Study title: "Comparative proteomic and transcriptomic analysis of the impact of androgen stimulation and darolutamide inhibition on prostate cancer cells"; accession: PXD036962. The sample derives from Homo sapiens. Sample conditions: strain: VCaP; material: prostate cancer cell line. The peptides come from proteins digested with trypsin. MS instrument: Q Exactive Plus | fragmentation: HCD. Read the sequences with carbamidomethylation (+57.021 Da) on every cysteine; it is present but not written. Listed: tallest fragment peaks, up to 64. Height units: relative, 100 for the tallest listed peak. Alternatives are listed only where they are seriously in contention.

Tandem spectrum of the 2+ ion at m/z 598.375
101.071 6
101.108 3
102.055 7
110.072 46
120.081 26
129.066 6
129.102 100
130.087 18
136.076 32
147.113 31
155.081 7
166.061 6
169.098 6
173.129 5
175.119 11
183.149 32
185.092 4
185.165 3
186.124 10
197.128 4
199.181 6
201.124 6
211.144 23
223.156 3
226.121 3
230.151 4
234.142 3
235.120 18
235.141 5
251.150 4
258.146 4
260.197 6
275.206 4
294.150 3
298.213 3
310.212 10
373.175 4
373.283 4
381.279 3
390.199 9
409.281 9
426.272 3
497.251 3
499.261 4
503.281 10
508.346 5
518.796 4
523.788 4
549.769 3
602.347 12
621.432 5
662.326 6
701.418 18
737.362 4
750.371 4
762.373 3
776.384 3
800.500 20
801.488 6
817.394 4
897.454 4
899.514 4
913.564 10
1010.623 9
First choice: GKPLVVVINEK (prob. 99%)
Modified residues: none
Elemental formula: C55H98N14O15
Share of listed intensity explained: 47%
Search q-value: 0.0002
Protein: UDP-N-acetylglucosamine transferase subunit ALG13 (ALG13, Q9NP73)
Stretches of unproven order: G1-K2, N9-E10
Marked peaks: 129.102 y1-H2O; 147.113 y1; 800.500 y7; 130.087 y1-NH3; 701.418 y6; 602.347 y5; 186.124 b2; 913.564 y8; 310.212 int PLV; 503.281 y4; 1010.623 y9; 409.281 int PLVV; 390.199 y3; 102.055 imm(E); 169.098 b2-NH3; 508.346 int PLVVV; 621.432 int PLVVVI; 258.146 y2-H2O; 373.175 y3-NH3; 426.272 int VVIN; 298.213 int VVV; 101.108 imm(K)